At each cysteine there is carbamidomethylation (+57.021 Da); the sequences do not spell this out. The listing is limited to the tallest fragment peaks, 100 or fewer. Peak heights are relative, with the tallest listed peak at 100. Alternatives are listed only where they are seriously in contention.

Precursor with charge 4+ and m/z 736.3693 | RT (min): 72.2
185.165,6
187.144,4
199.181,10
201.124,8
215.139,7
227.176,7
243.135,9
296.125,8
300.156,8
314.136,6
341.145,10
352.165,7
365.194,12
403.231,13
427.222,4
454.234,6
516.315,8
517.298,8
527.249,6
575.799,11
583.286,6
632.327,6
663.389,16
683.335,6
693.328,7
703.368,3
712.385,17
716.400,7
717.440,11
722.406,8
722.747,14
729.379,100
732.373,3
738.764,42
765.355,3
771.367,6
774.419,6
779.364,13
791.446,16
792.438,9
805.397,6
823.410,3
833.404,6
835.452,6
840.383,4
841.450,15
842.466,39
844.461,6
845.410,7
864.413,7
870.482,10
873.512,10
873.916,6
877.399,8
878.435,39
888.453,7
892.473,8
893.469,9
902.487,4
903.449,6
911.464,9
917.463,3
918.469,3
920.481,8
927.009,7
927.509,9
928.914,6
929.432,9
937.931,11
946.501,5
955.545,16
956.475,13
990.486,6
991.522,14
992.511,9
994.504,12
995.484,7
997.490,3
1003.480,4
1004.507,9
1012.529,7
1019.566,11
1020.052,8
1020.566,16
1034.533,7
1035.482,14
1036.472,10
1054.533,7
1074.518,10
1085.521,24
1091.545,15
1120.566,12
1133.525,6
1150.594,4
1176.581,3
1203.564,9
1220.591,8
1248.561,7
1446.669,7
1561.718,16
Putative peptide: ADLESESFRPNLSDPSELLLPDQIEK
Confidence: strong
Modified residues: none
Precursor mass error: -2.6 ppm
Cleavages seen: 9 of 25
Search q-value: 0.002
Organism: Homo sapiens
Precursor neutral mass: 2941.448 Da
Ion assignments: {"internal-PSE-H2O": 296.125, "b3": 300.156, "internal-PSE": 314.136, "internal-PDQ": 341.145, "y6++": 365.194, "internal-PSEL": 427.222, "internal-LPDQ": 454.234, "y4": 517.298, "internal-PNLSD": 527.249, "y5": 632.327, "y6": 729.379, "y7": 842.466, "b17-H2O++": 928.914, "b17++": 937.931, "y8": 955.545, "b9": 1035.482, "b14": 1561.718}

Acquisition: Source species: Homo sapiens. Sample details: health: colorectal cancer. Cleavage enzyme: trypsin. Acquisition: HCD on Q Exactive.